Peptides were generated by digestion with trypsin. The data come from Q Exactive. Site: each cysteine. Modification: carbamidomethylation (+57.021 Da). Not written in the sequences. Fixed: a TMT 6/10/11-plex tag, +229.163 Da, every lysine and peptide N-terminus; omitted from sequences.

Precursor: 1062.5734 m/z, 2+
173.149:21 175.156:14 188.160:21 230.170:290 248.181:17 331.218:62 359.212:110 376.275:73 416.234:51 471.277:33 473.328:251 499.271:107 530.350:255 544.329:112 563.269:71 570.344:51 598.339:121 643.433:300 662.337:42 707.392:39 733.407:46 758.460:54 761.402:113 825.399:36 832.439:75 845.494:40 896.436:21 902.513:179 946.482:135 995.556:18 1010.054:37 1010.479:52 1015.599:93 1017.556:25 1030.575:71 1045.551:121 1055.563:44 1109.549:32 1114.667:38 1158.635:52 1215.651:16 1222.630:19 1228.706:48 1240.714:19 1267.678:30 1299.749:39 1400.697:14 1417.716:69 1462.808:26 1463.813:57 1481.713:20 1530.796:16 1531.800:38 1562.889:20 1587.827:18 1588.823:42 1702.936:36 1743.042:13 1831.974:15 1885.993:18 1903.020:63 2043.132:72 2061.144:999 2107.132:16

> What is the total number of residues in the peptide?
16 residues.

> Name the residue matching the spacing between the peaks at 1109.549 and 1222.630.
A difference of 113.081 is observed; it matches leucine or isoleucine (L/I), residue mass 113.084.

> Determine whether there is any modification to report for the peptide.
Yes, as follows: oxidation on M3.

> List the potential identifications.
EGM[Oxidation]VYANVIGSDLGPK
Conf.: confident, 99%

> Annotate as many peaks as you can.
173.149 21 unknown
175.156 14 unknown
188.160 21 unknown
230.170 290 whole tag
248.181 17 unknown
331.218 62 a1
359.212 110 b1
376.275 73 y1
416.234 51 b2
471.277 33 unknown
473.328 251 y2
499.271 107 b3-64
530.350 255 y3
544.329 112 unknown
563.269 71 b3
570.344 51 unknown
598.339 121 b4-64
643.433 300 y4
662.337 42 b4
707.392 39 unknown
733.407 46 unknown
758.460 54 y5
761.402 113 b5-64
825.399 36 b5
832.439 75 b6-64
845.494 40 y6
896.436 21 b6
902.513 179 y7
946.482 135 b7-64
995.556 18 unknown
1010.054 37 unknown
1010.479 52 b7
1015.599 93 y8
1017.556 25 unknown
1030.575 71 precursor-64(2+)
1045.551 121 b8-64
1055.563 44 unknown
1109.549 32 b8
1114.667 38 y9
1158.635 52 b9-64
1215.651 16 b10-64
1222.630 19 b9
1228.706 48 y10
1240.714 19 unknown
1267.678 30 unknown
1299.749 39 y11
1400.697 14 unknown
1417.716 69 b12-64
1462.808 26 y12
1463.813 57 unknown
1481.713 20 b12
1530.796 16 b13-64
1531.800 38 unknown
1562.889 20 unknown
1587.827 18 b14-64
1588.823 42 unknown
1702.936 36 unknown
1743.042 13 unknown
1831.974 15 unknown
1885.993 18 unknown
1903.020 63 unknown
2043.132 72 unknown
2061.144 999 unknown
2107.132 16 unknown

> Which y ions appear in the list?
y1, y2, y3, y4, y5, y6, y7, y8, y9, y10, y11 and y12.